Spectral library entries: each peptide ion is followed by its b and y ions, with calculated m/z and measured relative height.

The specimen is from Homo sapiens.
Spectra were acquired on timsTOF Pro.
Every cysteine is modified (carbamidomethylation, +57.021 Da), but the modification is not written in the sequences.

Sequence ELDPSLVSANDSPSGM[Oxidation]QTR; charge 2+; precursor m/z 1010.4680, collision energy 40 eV
404.225 100 y3+
608.282 59 y5+
655.330 97 b6+
754.398 30 b7+
792.367 57 y7+
841.430 69 b8+
879.399 63 y8+
912.467 35 b9+
994.426 50 y9+
1026.510 19 b10+
1108.469 10 y10+
1141.537 86 b11+
1179.506 11 y11+
1228.569 40 b12+
1266.538 45 y12+
1365.606 66 y13+

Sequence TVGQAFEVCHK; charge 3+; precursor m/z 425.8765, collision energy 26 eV
284.172 66 y2+
444.202 66 y3+
543.271 100 y4+
672.313 28 y5+
819.382 90 y6+
890.419 50 y7+

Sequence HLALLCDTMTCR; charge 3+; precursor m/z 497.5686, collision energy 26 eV
251.150 24 b2+
284.123 21 y4++
322.187 40 b3+
334.646 25 y5++
335.150 19 y2+
392.160 12 y6++
435.271 85 b4+
436.197 100 y3+
462.734 16 b8++
548.355 50 b5+
567.238 72 y4+
668.285 28 y5+
708.386 5 b6+
783.312 47 y6+
823.413 15 b7+
924.461 17 b8+
943.343 16 y7+

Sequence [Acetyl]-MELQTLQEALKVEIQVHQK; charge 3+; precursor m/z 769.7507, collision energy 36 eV
275.171 21 y2+
303.101 50 b2+
412.230 42 y3+
416.185 100 b3+
490.780 26 y8++
511.299 29 y4+
554.827 36 y9++
611.369 26 y10++
639.357 23 y5+
645.291 29 b5+
646.888 28 y11++
711.409 35 y12++
713.884 47 b12++
752.441 18 y6+
775.438 41 y13++
831.981 30 y14++
881.484 26 y7+
882.504 36 y15++
946.534 46 y16++
980.552 12 y8+
1003.076 39 y17++
1067.597 25 y18++
1108.647 16 y9+
1221.731 22 y10+
1292.769 13 y11+

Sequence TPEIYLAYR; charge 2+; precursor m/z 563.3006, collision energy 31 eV
328.150 33 b3+
338.182 30 y2+
409.219 51 y3+
441.234 32 b4+
522.303 58 y4+
685.367 100 y5+
717.382 13 b6+
798.451 65 y6+
927.493 24 y7+
1024.546 14 y8+

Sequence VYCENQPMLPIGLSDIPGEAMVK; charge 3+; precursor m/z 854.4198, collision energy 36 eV
246.181 16 y2+
366.191 19 y7++
377.222 28 y3+
422.733 30 y8++
423.170 12 b3+
448.259 14 y4+
552.212 9 b4+
634.323 8 y6+
666.255 14 b5+
713.884 37 y14++
731.376 100 y7+
770.426 31 y15++
794.314 22 b6+
844.460 10 y8+
884.473 15 y17++
891.367 14 b7+
959.487 9 y9+
1022.407 13 b8+
1046.519 8 y10+
1135.491 12 b9+
1159.603 23 y11+
1216.624 11 y12+
1329.708 10 y13+
1345.628 10 b11+
1426.761 14 y14+

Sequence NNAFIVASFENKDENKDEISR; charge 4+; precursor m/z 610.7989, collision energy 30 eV
300.130 100 b3+
375.235 35 y3+
447.199 5 b4+
504.278 35 y4+
553.260 6 y9++
619.305 30 y5+
659.351 49 b6+
674.329 64 y11++
738.850 33 y12++
747.400 62 y6+
812.384 70 y13++
855.900 47 y14++
861.442 48 y7+
891.419 46 y15++
940.953 49 y16++
1105.512 35 y9+

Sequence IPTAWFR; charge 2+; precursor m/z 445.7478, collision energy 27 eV
322.187 49 y2+
508.267 50 y3+
569.308 28 b5+
579.304 70 y4+
680.352 100 y5+
777.404 52 y6+

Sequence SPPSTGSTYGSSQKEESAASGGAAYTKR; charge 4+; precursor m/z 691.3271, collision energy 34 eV
404.262 100 y3+
455.741 98 y9++
527.246 61 b6+
567.325 82 y4+
638.362 72 y5+
709.399 59 y6+
766.421 51 y7+
823.442 38 y8+
910.474 38 y9+
942.956 46 y19++
1024.488 29 y20++
1052.548 50 y11+
1268.623 37 y13+